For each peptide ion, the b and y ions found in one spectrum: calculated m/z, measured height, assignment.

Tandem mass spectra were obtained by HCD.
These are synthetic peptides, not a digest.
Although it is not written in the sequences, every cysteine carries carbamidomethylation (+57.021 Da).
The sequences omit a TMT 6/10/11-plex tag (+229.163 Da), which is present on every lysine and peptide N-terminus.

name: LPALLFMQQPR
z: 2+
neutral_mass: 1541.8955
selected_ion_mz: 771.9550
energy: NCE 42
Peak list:
175.1190 ... 1000 [y1]; 272.1717 ... 3701 [y2]; 343.2543 ... 10000 [b1]; 400.2303 ... 800 [y3]; 440.3070 ... 700 [b2];
511.3441 ... 1899 [b3]; 528.2889 ... 700 [y4]; 624.4282 ... 2900 [b4]; 659.3293 ... 1000 [y5]; 737.5123 ... 2800 [b5];
806.3978 ... 1600 [y6]; 884.5807 ... 1300 [b6]; 919.4818 ... 1300 [y7]; 1015.6212 ... 300 [b7]; 1032.5659 ... 800 [y8];
1103.6030 ... 900 [y9]; 1143.6798 ... 200 [b8]; 1200.6558 ... 7798 [y10]; 1368.7911 ... 100 [b10]
//

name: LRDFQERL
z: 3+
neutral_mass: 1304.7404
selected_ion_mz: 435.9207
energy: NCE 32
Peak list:
132.1019 ... 444 [y1]; 250.1813 ... 222 [b2++]; 288.2030 ... 889 [y2]; 307.6948 ... 10000 [b3++]; 381.2290 ... 444 [b4++];
417.2456 ... 1333 [y3]; 445.2583 ... 1333 [b5++]; 509.7796 ... 2222 [b6++]; 545.3042 ... 1555 [y4]; 692.3726 ... 2888 [y5];
807.3995 ... 222 [y6]
//

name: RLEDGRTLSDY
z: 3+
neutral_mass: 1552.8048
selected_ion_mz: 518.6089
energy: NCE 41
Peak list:
182.0812 ... 8311 [y1]; 193.6393 ... 3376 [b1++]; 297.1081 ... 2598 [y2]; 314.7026 ... 2986 [b3++]; 372.2161 ... 10000 [b4++];
386.2713 ... 1039 [b1]; 400.7268 ... 1169 [b5++]; 478.7774 ... 649 [b6++]; 529.3012 ... 649 [b7++]; 585.8433 ... 519 [b8++];
628.3979 ... 519 [b3]; 629.3593 ... 1299 [b9++]; 686.8727 ... 519 [b10++]; 743.4249 ... 2986 [b4]; 754.3730 ... 519 [y6];
800.4464 ... 1428 [b5]; 811.3945 ... 4417 [y7]; 926.4214 ... 1169 [y8]; 1168.5481 ... 649 [y10]
//

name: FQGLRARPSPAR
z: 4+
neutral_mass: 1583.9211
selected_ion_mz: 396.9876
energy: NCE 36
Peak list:
172.1080 ... 900 [y3++]; 175.1190 ... 10000 [y1]; 246.1561 ... 1700 [y2]; 264.1505 ... 600 [y5++]; 304.1825 ... 100 [y8+++];
341.8772 ... 200 [y9+++]; 342.2010 ... 700 [y6++]; 343.2088 ... 7100 [y3]; 353.5522 ... 1500 [b7+++]; 360.8843 ... 400 [y10+++];
377.2386 ... 5498 [b1]; 377.7196 ... 3601 [y7++]; 385.9031 ... 1200 [b8+++]; 403.5705 ... 1300 [y11+++]; 414.9138 ... 1200 [b9+++];
416.2556 ... 1100 [b5++]; 430.2408 ... 2200 [y4]; 447.2647 ... 5898 [b10+++]; 451.7741 ... 1200 [b6++]; 455.7701 ... 200 [y8++];
470.9438 ... 1300 [b11+++]; 505.2972 ... 1899 [b2]; 527.2936 ... 5298 [y5]; 529.8246 ... 200 [b7++]; 540.8229 ... 500 [y10++];
562.3187 ... 3401 [b3]; 578.3511 ... 400 [b8++]; 604.8522 ... 800 [y11++]; 670.3934 ... 300 [b10++]; 675.4027 ... 700 [b4]
//

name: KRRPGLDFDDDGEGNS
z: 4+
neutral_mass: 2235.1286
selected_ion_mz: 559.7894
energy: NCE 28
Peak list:
106.0499 ... 1400 [y1]; 220.0928 ... 600 [y2]; 277.1143 ... 200 [y3]; 427.9434 ... 1200 [b7+++]; 450.3188 ... 100 [b3++];
476.9662 ... 200 [b8+++]; 515.3085 ... 1500 [b9+++]; 553.6508 ... 2300 [b10+++]; 591.9931 ... 3799 [b11+++]; 611.0002 ... 5698 [b12+++];
641.4114 ... 700 [b7++]; 654.0145 ... 10000 [b13+++]; 673.0216 ... 7798 [b14+++]; 711.0359 ... 2900 [b15+++]
//

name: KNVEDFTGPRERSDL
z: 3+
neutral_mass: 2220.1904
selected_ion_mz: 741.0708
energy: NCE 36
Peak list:
132.1019 ... 200 [y1]; 247.1288 ... 200 [y2]; 294.2177 ... 500 [b1++]; 351.2392 ... 1000 [b2++]; 400.7733 ... 1000 [b3++];
436.7329 ... 300 [y7++]; 465.2436 ... 300 [y8++]; 465.2946 ... 1500 [b4++]; 490.2620 ... 1000 [y4]; 515.7675 ... 500 [y9++];
522.8081 ... 6499 [b5++]; 587.4281 ... 800 [b1]; 589.3016 ... 10000 [y10++]; 596.3423 ... 1000 [b6++]; 619.3046 ... 400 [y5];
646.8151 ... 1200 [y11++]; 675.3769 ... 700 [b8++]; 701.4710 ... 500 [b2]; 723.9033 ... 100 [b9++]; 760.8706 ... 200 [y13++];
800.5394 ... 300 [b3]; 801.9539 ... 300 [b10++]; 817.8921 ... 300 [y14++]; 866.4752 ... 600 [b11++]; 872.4584 ... 200 [y7];
929.5820 ... 800 [b4]; 1044.6090 ... 4099 [b5]; 1177.5961 ... 400 [y10]
//